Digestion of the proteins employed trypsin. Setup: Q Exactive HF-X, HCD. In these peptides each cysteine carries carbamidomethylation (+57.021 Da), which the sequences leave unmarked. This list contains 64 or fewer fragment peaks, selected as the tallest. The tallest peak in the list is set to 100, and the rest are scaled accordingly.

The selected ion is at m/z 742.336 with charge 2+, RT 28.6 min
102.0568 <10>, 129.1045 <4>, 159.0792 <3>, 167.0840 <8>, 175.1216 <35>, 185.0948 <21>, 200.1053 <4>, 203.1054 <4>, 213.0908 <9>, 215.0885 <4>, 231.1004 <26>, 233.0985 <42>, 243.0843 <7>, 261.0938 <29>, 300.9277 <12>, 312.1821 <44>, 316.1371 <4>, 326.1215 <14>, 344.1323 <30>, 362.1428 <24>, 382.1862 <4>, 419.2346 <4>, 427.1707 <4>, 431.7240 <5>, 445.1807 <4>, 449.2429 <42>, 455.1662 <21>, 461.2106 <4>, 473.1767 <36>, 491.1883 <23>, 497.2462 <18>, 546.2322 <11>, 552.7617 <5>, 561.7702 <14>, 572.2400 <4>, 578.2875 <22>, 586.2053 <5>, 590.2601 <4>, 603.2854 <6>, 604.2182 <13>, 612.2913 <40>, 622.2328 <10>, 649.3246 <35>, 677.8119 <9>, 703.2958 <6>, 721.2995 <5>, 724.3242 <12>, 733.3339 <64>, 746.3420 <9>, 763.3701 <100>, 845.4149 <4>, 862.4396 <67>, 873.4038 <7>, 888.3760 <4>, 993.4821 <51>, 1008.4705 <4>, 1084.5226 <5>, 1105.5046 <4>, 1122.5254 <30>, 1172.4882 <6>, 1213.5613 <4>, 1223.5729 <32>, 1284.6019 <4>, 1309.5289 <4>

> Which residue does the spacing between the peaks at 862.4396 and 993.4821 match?
Difference 131.0425, in line with methionine (M) (residue mass 131.0405).

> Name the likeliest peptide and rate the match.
{"EMTEMVNAEHHR": "99%"}

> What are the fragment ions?
175.1216 -> y1 | 312.1821 -> y2 | 449.2429 -> y3 | 578.2875 -> y4 | 649.3246 -> y5 | 763.3701 -> y6 | 382.1862 -> y6++ | 862.4396 -> y7 | 431.7240 -> y7++ | 993.4821 -> y8 | 497.2462 -> y8++ | 1122.5254 -> y9 | 561.7702 -> y9++ | 1223.5729 -> y10 | 612.2913 -> y10++ | 677.8119 -> y11++ | 261.0938 -> b2 | 362.1428 -> b3 | 491.1883 -> b4 | 622.2328 -> b5 | 721.2995 -> b6 | 1172.4882 -> b10 | 746.3420 -> y6-NH3 | 845.4149 -> y7-NH3 | 1105.5046 -> y9-NH3 | 552.7617 -> y9-H2O++ | 603.2854 -> y10-H2O++ | 243.0843 -> b2-H2O | 344.1323 -> b3-H2O | 473.1767 -> b4-H2O | 604.2182 -> b5-H2O | 888.3760 -> b8-H2O | 102.0568 -> a1 | 233.0985 -> a2 | 733.3339 -> precursor-H2O++ | 203.1054 -> TE-CO internal | 213.0908 -> TE-H2O internal | 231.1004 -> TE internal | 461.2106 -> TEMV internal

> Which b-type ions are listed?
b2, b3, b4, b5, b6 and b10.

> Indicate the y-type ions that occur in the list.
y1, y2, y3, y4, y5, y6, y7, y8, y9, y10 and y11.

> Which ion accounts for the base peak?
m/z 763.3701 is assigned as y6, that is, the last 6 residues (NAEHHR), charge 1+.